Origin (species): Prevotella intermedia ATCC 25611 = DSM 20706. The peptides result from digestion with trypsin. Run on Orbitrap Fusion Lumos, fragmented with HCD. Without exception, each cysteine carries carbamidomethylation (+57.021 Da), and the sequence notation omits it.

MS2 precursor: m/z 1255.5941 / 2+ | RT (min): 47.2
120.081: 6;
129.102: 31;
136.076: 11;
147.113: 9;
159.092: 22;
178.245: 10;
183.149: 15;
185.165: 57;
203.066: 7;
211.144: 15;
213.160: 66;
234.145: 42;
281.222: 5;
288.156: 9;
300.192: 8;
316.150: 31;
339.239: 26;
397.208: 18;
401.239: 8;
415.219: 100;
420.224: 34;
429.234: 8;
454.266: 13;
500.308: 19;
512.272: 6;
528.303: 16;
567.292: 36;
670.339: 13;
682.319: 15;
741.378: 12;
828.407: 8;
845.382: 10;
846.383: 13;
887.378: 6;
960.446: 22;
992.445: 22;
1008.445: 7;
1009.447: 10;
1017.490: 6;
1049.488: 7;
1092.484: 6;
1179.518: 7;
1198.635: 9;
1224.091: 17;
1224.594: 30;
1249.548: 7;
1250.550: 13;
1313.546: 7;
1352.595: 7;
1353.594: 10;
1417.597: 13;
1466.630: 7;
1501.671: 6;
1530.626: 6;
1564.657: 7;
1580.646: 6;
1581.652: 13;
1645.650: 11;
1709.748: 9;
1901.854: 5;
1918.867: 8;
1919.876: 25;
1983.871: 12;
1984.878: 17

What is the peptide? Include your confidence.
VISDIPLKDTDASM(ox)YYDFWSK
Match confidence: 99%

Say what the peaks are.
415.219 b4; 213.160 b2; 185.165 a2; 234.145 y2; 567.292 y4; 420.224 y3; 316.150 ISD internal; 129.102 y1-18; 339.239 PLK internal; 159.092 imm W; 500.308 a5; 397.208 b4-18; 528.303 b5; 183.149 IP-28 internal; 682.319 y5; 211.144 IP internal; 670.339 PLKDTD internal; 454.266 PLKD internal; 136.076 imm Y; 845.382 y6; 147.113 y1; 429.234 ISDI internal; 300.192 b3; 1249.548 y10-64; 1008.445 y7; 1313.546 y10; 203.066 SD internal; 1580.646 y13-64; 120.081 imm F

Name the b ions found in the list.
b2, b3, b4 and b5.

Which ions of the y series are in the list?
y1, y2, y3, y4, y5, y6, y7 and y10.

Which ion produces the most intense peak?
Peak m/z 415.219 -> b4: the first 4 residues (VISD), charge 1+.

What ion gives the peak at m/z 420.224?
The peak at m/z 420.224 is the ion y3, which here means the last 3 residues (WSK), charge 1+.